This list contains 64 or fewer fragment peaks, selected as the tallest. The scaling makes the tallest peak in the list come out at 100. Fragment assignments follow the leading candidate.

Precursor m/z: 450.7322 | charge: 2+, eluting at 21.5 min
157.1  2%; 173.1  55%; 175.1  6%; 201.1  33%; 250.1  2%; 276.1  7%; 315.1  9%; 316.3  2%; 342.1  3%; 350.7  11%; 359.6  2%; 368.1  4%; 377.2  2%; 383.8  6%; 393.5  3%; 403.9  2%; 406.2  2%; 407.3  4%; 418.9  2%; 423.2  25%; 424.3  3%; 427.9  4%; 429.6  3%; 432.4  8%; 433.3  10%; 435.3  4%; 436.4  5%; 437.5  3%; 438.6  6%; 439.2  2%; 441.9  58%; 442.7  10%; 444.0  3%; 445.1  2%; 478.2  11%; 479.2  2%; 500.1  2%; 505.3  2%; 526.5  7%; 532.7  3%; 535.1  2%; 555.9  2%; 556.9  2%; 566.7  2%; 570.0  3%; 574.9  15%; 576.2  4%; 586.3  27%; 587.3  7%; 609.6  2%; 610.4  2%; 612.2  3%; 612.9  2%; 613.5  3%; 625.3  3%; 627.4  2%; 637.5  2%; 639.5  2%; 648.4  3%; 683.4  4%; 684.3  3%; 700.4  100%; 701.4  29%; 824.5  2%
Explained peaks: 175.1: y1 | 276.1: y2 | 423.2: y3 | 586.3: y4 | 700.4: y5 | 350.7: y5^2+ | 201.1: b2 | 315.1: b3 | 478.2: b4 | 625.3: b5 | 683.4: y5-NH3 | 173.1: a2 | 441.9: prec-H2O^2+ | 424.3: y3 isotope | 479.2: b4 isotope | 587.3: y4 isotope | 701.4: y5 isotope
Shortlist:
#1 SLNYFTR, 0.99
Modified residues: none
Theoretical neutral mass: 899.4501 Da
Precursor mass error: -0.3 ppm
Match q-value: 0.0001
Source protein: Uncharacterized protein (Tb08.5H5.480, Q57UJ2)

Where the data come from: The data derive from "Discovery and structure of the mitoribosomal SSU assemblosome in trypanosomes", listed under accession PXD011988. Species of origin: Trypanosoma brucei brucei TREU927. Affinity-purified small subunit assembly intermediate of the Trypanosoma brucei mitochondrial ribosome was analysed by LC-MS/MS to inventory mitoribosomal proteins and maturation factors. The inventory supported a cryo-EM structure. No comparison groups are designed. Experimental condition: strain: TREU927; material: affinity-purified mitoribosomal small subunit assembly intermediate. The digest was prepared with trypsin. The experiment used LTQ Orbitrap Elite as its mass spectrometer. MS2 resolution: low (0.5 m/z tolerance).